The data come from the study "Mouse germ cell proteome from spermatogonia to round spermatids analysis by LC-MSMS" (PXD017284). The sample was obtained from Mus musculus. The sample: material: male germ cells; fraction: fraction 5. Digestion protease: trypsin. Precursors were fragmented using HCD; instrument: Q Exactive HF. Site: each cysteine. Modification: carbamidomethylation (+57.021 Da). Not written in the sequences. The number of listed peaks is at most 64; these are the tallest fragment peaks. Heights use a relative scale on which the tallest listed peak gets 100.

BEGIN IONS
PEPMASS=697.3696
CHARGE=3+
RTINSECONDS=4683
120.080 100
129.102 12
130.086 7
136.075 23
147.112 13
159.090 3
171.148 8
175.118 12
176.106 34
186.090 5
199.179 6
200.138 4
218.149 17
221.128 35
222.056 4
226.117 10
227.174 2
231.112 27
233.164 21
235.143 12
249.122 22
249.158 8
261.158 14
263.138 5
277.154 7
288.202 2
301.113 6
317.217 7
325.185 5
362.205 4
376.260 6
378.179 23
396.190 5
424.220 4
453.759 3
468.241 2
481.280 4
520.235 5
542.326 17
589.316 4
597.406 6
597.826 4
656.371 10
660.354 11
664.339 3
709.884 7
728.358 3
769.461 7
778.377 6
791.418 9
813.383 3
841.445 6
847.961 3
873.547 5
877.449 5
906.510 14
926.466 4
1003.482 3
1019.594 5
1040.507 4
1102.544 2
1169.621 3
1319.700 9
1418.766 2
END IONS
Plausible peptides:
#1 FTFLYVGDQLHLNPQVAK [99%]
Modifications: none
Molecular formula: C99H148N24O26
Calculated mass: 2089.0997 Da
Error: -6.1 ppm
Share of listed intensity explained: 75%
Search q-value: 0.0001
Organism: Mus musculus
Neutral mass: 2089.087 Da
Annotation: 120.08 (immonium F), 129.10 (y1-H2O), 130.09 (y1-NH3), 136.08 (immonium Y), 147.11 (y1), 200.14 (y2-H2O), 218.15 (y2), 221.13 (a2), 226.12 (int(PQ)), 231.11 (b2-H2O), 233.16 (int(FL-CO)), 235.14 (int(YV-CO)), 249.12 (b2), 249.16 (int(LY-CO)), 261.16 (int(FL)), 263.14 (int(YV)), 277.15 (int(LY)), 301.11 (int(GDQ)), 317.22 (y3), 325.19 (int(LNP)), 362.21 (int(TFL)), 378.18 (b3-H2O), 396.19 (b3), 424.22 (int(FLY)), 453.76 (y8 2+), 542.33 (y5), 656.37 (y6), 660.35 (y12 2+), 709.88 (y13 2+), 791.42 (y14 2+), 847.96 (y15 2+), 906.51 (y8), 1019.59 (y9), 1319.70 (y12), 1418.77 (y13)